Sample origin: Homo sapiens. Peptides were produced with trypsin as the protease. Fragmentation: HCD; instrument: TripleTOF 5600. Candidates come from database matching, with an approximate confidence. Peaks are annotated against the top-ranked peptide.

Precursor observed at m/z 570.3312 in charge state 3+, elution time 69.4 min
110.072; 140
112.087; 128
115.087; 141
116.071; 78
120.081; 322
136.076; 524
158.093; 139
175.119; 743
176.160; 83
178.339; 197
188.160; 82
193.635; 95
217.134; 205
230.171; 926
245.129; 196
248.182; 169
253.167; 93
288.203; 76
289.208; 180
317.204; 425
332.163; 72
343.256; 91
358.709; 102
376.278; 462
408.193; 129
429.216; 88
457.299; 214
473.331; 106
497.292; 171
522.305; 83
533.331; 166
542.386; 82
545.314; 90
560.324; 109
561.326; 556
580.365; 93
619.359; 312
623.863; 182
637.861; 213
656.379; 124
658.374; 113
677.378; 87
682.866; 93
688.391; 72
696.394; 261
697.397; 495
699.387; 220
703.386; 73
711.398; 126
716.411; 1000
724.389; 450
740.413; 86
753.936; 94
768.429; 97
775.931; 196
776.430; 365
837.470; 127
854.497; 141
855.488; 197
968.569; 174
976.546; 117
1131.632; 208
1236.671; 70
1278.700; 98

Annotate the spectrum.
716.411,y6
230.171,tag ion
175.119,y1
561.326,b3
136.076,Imm-Y
724.389,b4
317.204,b1
120.081,Imm-F
619.359,y5
696.394,a4
699.387,y6-NH3
637.861,b9^2
1131.632,y9-NH3
217.134,int. PF-CO
855.488,y7-NH3
245.129,int. PF
289.208,a1
968.569,y8-NH3
497.292,b6^2
533.331,a3
854.497,y7-H2O
158.093,y1-NH3
408.193,int. PFY
112.087,Imm-R-NH3
837.470,b5
711.398,b10^2
976.546,b6-NH3
358.709,y6^2
1278.700,y10-NH3
429.216,int. PPSF
677.378,int. PFYLR
522.305,y4
288.203,y2
332.163,int. PSF

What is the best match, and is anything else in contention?
(+229.16)-SPFYLRPPSFLR [very strong]

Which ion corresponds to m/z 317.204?
m/z: 317.204 | Ion: b1 | Description: the first residue (S), charge 1+

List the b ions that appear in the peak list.
b1, b3, b4, b5, b6, b9 and b10.

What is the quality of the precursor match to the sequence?
The theoretical value, m/z 570.3294, yields a relative error of +3.2 ppm.